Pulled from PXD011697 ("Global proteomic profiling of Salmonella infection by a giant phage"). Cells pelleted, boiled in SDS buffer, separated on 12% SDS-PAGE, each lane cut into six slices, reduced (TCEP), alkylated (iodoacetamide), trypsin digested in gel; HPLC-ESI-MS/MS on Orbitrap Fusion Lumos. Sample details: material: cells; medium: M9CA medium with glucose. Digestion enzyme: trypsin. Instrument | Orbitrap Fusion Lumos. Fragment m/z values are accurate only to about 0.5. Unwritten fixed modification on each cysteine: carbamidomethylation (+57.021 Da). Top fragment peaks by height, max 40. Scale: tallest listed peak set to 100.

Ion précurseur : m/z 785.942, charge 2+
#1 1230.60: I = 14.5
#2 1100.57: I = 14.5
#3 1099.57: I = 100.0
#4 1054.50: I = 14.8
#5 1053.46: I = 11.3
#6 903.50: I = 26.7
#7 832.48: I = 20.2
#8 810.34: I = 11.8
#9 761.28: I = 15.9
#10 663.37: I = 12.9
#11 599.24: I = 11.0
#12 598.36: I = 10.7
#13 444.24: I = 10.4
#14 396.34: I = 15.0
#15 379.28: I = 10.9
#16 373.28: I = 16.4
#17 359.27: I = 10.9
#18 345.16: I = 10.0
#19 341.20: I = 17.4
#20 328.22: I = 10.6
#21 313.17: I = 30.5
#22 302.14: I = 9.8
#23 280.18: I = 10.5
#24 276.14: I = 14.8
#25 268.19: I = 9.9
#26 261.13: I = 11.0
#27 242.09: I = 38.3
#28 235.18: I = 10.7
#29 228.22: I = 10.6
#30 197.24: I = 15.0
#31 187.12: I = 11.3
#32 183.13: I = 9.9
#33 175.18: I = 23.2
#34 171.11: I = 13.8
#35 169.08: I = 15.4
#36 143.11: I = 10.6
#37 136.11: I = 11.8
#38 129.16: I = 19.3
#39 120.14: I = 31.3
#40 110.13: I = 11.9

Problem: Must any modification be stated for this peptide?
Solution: The answer is no.

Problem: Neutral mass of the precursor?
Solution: Computed: 1569.869 Da. Method: (m/z − 1.00728) × 2.

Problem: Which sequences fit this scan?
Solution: LGAVMPVAAGAFPLTR (firm, 99%)

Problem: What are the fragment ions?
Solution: 120.14 imm. F | 143.11 a2+ | 171.11 b2+ | 175.18 y1+ | 242.09 b3+ | 276.14 y2+ | 313.17 a4+ | 341.20 b4+ | 444.24 a5+ | 761.28 y7+ | 810.34 b9+ | 832.48 y8+ | 903.50 y9+ | 1099.57 y11+ | 1100.57 y11+ isotope | 1230.60 y12+

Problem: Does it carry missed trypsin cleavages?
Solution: No, none.